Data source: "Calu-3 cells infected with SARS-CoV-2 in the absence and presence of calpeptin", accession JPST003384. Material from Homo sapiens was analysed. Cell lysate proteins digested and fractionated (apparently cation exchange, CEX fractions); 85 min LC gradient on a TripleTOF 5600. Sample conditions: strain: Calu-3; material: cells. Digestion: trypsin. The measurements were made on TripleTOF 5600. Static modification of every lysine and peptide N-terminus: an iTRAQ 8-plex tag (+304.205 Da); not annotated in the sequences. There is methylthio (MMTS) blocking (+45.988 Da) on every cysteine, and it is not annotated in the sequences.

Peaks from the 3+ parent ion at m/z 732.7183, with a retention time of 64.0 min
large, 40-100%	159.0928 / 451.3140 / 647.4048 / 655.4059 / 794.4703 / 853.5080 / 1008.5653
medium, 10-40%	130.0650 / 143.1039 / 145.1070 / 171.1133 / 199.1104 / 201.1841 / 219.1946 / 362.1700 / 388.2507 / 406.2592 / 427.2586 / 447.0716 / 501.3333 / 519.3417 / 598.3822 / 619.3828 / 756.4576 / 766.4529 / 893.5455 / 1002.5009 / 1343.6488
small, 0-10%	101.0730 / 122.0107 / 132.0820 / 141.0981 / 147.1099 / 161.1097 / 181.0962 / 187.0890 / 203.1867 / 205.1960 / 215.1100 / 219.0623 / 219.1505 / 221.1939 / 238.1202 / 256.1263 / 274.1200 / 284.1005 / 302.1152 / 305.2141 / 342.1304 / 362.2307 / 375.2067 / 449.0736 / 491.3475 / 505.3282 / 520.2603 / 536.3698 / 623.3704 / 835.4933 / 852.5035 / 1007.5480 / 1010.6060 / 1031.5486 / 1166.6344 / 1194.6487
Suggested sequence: TIQFVDWCPTGFK, probability 0.99
Mods: only the fixed ones | Elemental formula: C88[13C]14H154N22[15N]2O25S2 | Matched intensity: 64% | Cleavages seen: 12 of 12 | Precursor neutral mass: 2195.133 Da
Peak annotations: 159.09 [Imm-W], 274.12 [internal DW-CO], 302.12 [internal DW], 305.21 [whole tag], 362.17 [internal FVD], 406.26 [b1], 427.26 [y5++], 451.31 [y1], 491.35 [a2], 501.33 [b2-H2O], 519.34 [b2], 598.38 [y2], 647.40 [b3], 655.41 [y3], 756.46 [y4], 794.47 [b4], 835.49 [y5-H2O], 853.51 [y5], 893.55 [b5], 1002.50 [y6], 1008.57 [b6], 1194.65 [b7], 1343.65 [b8]